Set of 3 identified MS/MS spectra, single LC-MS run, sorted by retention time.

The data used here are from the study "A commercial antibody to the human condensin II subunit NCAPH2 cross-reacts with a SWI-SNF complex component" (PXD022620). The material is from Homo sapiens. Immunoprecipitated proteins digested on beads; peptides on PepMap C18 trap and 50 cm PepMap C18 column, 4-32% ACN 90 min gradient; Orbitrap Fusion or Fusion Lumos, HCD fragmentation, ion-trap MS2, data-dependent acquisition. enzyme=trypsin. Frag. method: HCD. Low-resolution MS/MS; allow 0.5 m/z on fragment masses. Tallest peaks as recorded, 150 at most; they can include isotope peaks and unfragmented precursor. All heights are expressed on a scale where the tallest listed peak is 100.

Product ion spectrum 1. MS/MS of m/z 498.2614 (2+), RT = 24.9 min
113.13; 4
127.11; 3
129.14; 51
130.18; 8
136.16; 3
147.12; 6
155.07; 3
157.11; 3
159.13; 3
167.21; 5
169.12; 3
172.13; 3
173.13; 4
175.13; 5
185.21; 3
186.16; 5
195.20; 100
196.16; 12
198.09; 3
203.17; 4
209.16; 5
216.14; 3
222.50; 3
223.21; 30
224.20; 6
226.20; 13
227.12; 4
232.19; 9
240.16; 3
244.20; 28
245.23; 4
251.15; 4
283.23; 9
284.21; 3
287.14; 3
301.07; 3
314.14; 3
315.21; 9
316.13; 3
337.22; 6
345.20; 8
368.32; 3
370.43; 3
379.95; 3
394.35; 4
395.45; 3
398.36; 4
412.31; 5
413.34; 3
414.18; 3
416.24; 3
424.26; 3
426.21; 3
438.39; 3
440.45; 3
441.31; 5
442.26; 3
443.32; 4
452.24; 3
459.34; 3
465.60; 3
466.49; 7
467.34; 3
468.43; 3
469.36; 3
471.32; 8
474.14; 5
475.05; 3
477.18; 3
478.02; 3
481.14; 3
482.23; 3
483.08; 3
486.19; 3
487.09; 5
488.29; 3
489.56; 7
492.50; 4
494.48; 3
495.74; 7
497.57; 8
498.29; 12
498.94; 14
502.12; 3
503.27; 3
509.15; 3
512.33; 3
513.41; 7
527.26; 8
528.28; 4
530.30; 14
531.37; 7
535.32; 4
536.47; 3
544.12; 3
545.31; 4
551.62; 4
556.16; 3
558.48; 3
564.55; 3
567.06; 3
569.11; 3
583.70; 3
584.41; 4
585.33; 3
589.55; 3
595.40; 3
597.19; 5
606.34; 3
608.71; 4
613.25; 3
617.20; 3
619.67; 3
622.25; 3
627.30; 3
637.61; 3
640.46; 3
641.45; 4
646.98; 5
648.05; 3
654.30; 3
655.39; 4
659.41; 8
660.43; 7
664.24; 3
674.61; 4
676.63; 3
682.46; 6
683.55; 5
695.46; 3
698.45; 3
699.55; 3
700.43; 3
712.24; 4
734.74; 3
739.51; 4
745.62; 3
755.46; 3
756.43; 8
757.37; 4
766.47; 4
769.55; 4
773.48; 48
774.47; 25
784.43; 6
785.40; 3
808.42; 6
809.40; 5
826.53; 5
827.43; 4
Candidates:
1. KGEPGEPGPK (high)
Molecular formula: C43H70N12O15
Cleavages seen: 7 of 9
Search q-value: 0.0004
Protein's organism: Homo sapiens
Neutral mass: 994.508 Da
Explained peaks: 129.14 -> y1-H2O, 147.12 -> y1, 186.16 -> b2, 226.20 -> y2-H2O, 244.20 -> y2, 283.23 -> y3-H2O, 315.21 -> b3, 398.36 -> y4, 412.31 -> b4, 469.36 -> b5

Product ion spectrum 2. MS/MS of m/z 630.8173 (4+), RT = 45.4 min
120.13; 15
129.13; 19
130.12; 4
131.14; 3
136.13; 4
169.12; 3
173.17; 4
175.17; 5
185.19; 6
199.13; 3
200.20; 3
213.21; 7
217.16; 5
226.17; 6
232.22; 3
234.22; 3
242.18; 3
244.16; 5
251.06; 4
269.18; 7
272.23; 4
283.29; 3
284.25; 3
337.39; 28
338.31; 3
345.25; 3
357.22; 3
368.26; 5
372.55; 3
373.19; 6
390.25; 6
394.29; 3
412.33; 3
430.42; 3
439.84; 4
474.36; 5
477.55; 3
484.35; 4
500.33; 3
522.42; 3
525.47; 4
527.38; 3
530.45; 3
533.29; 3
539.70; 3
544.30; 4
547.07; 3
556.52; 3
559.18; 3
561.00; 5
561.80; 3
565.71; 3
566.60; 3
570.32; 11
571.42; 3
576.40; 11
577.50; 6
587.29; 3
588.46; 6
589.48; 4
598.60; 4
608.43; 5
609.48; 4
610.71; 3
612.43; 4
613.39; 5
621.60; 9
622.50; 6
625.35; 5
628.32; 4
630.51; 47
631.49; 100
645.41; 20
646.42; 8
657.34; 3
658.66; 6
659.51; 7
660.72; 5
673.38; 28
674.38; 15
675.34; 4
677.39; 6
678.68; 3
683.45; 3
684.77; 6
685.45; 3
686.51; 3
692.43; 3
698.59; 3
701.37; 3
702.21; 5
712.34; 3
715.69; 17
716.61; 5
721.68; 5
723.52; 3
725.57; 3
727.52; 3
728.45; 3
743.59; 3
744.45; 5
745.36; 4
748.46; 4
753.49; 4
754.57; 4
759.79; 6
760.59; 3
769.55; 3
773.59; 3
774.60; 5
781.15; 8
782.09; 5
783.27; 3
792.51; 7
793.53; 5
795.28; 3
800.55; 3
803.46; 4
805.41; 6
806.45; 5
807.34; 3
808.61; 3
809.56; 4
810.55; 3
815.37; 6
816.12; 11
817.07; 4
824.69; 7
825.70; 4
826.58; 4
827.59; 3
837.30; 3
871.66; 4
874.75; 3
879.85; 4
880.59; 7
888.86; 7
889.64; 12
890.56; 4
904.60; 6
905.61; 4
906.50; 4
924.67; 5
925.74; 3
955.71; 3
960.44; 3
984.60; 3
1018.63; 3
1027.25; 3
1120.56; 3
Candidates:
1. MHVKSEASLHPVLMSEAPWNTR (very high)
Molecular formula: C110H174N32O32S2
Cleavages seen: 13 of 21
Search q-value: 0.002
Protein's organism: Homo sapiens
Neutral mass: 2519.240 Da
Explained peaks: 175.17 -> y1, 269.18 -> b2, 337.39 -> y5^2, 368.26 -> b3, 390.25 -> y3, 576.40 -> y4, 673.38 -> y5, 674.38 -> y5 iso1, 712.34 -> b6, 715.69 -> b13^2, 744.45 -> y6, 769.55 -> y13^2, 781.15 -> b14^2, 824.69 -> b15^2, 924.67 -> b17^2, 960.44 -> y8, 1120.56 -> b10

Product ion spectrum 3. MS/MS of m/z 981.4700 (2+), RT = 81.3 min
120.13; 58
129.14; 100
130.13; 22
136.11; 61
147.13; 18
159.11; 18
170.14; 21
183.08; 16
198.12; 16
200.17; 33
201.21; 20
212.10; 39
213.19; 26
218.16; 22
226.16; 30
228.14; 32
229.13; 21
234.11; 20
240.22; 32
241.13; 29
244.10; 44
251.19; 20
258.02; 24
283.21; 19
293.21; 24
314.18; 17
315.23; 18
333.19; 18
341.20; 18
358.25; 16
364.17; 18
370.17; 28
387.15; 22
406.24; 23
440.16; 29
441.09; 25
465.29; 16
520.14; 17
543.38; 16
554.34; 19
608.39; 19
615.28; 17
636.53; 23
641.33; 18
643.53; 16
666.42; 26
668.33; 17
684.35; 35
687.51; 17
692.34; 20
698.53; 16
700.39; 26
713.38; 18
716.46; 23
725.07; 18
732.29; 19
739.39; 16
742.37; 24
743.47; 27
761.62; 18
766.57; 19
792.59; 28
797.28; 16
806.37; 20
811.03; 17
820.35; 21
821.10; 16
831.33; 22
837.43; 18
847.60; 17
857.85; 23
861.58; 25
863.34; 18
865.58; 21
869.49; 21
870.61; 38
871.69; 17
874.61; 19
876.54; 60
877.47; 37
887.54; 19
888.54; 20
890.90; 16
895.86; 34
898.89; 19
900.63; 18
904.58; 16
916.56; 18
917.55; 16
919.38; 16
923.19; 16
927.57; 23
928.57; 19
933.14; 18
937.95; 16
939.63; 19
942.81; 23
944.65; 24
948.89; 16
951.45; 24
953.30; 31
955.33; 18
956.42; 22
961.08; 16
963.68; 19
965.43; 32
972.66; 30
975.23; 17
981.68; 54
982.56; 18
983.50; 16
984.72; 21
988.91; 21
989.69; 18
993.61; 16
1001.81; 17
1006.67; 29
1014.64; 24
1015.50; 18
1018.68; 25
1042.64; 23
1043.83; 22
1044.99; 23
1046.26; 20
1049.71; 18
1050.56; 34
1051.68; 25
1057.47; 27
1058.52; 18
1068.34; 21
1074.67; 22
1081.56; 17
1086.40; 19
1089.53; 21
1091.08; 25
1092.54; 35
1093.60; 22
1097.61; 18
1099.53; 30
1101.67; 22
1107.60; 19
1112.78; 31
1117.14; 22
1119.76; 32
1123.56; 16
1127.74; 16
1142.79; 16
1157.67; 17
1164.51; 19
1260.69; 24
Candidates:
1. QEEAEDPACIPIFWVSK (high)
Protein's organism: Homo sapiens
Neutral mass: 1960.925 Da
Explained peaks: 120.13 -> F immonium, 129.14 -> y1-H2O, 147.13 -> y1, 159.11 -> W immonium, 234.11 -> y2, 240.22 -> b2-H2O, 258.02 -> b2, 333.19 -> y3, 370.17 -> b3-NH3, 387.15 -> b3, 440.16 -> b4-H2O, 666.42 -> y5, 684.35 -> b6-H2O, 870.61 -> b8, 871.69 -> b8 iso1, 876.54 -> y7, 877.47 -> y7 iso1, 1086.40 -> b10, 1092.54 -> y9, 1093.60 -> y9 iso1, 1260.69 -> y11